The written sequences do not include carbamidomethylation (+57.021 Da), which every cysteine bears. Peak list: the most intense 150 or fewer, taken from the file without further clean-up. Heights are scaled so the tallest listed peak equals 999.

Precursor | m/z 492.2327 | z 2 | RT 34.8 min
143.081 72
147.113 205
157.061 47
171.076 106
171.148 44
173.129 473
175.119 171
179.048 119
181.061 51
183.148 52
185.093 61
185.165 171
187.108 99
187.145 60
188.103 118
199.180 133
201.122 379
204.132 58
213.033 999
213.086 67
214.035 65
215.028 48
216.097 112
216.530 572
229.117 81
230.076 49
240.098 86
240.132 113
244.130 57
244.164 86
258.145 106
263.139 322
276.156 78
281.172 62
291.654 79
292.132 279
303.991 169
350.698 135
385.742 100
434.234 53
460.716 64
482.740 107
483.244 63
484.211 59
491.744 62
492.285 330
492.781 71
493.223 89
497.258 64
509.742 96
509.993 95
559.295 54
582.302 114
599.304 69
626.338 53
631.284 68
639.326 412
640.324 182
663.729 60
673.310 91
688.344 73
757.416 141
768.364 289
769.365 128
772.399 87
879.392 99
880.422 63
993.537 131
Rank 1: NTEGPYFR
Chance of being right: 95%
Modifications: none
Formula: C44H62N12O14
Theoretical neutral mass: 982.4508 Da
Precursor mass error: +0.0 ppm
Protein match: ADAM metallopeptidase domain 22 (ADAM22, F1MY31)
Position in protein: 912-919
Measured neutral mass: 982.451 Da
Order not shown by the fragments: N1-T2, P5-F7
Annotated peaks: y(1) 175.119, y(4) 582.302, y(4)++ 291.654, y(5) 639.326, y(6) 768.364, b(2) 216.097, a(2) 188.103, y(5) iso1 640.324, y(6) iso1 769.365

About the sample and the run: The sample was obtained from Bos taurus. Conditions of this sample: material: hypothalamic arcuate nucleus. Peptides were generated by digestion with trypsin. The instrument was Q Exactive HF, and the fragmentation method was HCD.